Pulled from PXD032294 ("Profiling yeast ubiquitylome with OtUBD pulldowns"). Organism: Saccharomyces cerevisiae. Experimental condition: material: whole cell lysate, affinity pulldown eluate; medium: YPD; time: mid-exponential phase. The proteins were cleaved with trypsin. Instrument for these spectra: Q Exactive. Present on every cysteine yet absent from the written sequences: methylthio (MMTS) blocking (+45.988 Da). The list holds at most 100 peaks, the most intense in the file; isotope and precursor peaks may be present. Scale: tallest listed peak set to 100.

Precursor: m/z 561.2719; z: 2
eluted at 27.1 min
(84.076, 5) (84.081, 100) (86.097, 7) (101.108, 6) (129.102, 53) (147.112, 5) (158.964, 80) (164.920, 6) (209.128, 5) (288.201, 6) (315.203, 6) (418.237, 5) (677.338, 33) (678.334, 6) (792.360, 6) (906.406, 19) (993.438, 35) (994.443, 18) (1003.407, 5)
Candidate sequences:
#1 KSNDGMAVSGR, 99%
Molecular formula: C43H76N16O17S
Error: -0.2 ppm
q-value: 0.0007
Precursor neutral mass: 1120.529 Da
Residues whose order the peaks leave open: G5-A7, V8-R11
Annotated peaks: imm K-NH3 (84.081) | a1 (101.108) | y4 (418.237) | y7 (677.338) | y8 (792.360) | y9 (906.406) | y10 (993.438) | y10 isotope (994.443)